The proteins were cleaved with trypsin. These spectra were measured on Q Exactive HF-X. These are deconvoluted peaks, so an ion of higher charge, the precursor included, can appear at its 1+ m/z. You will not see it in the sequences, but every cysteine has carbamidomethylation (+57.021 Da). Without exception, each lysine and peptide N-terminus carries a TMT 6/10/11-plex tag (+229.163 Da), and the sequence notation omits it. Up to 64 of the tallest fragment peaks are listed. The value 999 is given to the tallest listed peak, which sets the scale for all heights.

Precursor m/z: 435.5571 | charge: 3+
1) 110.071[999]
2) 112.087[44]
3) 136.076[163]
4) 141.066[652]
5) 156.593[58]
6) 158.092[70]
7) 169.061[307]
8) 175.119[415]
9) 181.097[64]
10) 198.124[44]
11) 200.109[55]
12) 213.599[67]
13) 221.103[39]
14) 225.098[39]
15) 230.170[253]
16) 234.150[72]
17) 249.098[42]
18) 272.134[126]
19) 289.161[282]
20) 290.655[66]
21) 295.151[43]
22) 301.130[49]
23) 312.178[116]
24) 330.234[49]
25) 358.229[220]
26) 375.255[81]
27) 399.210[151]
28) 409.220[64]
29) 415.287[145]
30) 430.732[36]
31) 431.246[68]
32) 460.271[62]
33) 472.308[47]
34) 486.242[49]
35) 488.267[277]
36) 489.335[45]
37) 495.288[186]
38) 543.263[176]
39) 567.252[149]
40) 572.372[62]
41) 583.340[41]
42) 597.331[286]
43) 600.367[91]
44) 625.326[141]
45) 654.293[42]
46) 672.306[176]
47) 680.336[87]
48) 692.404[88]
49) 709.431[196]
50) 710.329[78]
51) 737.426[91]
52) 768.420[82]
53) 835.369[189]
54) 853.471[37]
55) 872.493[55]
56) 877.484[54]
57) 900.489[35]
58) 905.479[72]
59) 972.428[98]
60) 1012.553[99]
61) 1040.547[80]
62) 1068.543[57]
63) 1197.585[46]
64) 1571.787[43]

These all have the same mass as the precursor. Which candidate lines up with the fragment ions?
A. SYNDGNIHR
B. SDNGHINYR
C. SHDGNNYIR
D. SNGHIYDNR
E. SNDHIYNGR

Choice D (SNGHIYDNR). b and y ion matches: 3 for A, 1 for B, 1 for C, 7 for D and 2 for E.

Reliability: 99%
Assigned peaks:
imm H: 110.071
imm R-NH3: 112.087
imm Y: 136.076
y1-NH3: 158.092
y1: 175.119
whole tag: 230.170
y2-NH3: 272.134
y2: 289.161
b2: 431.246
a3: 460.271
b3: 488.267
y4: 567.252
a4: 597.331
b4: 625.326
y5: 680.336